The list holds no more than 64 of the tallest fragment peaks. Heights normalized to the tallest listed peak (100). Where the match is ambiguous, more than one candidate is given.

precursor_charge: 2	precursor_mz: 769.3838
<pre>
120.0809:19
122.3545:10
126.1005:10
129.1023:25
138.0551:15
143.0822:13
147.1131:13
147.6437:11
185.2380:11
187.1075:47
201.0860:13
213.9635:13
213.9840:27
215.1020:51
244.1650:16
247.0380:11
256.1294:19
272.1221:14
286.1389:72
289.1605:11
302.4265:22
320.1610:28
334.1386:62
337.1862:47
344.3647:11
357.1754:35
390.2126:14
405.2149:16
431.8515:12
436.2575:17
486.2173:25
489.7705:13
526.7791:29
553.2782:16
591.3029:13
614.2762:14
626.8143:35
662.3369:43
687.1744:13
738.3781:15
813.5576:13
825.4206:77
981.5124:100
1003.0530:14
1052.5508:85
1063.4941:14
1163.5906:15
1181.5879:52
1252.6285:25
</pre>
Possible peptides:
1. DVAAEAGVSK(cam)YTGGR (0.90)
Mods: carbamidomethylation on K10
Molecular formula: C64H104N20O24
Monoisotopic mass: 1536.7532 Da
Share of listed intensity explained: 63%
Bond coverage: 11 of 14
Observed mass: 1536.753 Da
Residues whose order the peaks leave open: D1-V2, G13-R15
Annotated peaks:
981.5124: y9
1052.5508: y10
825.4206: y7
286.1389: b3
1181.5879: y11
215.1020: b2
187.1075: a2
662.3369: y13++
626.8143: y12++
357.1754: b4
526.7791: y10++
1252.6285: y12
486.2173: b5
553.2782: y5
738.3781: y6
1163.5906: y11-H2O
272.1221: AAE internal
614.2762: b7
390.2126: y4
143.0822: AA internal
201.0860: AE internal
591.3029: y11++
289.1605: y3

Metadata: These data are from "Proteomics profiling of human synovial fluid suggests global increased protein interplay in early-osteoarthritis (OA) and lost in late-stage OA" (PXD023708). The origin of the sample is Homo sapiens. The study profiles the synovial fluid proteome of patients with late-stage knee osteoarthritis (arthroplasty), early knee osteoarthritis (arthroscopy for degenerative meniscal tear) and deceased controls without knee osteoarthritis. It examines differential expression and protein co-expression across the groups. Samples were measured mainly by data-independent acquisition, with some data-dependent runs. Experimental condition: material: synovial fluid; clinical group: knee osteoarthritis. Proteolysis was carried out with trypsin. Instrument: Q Exactive HF-X; fragmentation: HCD.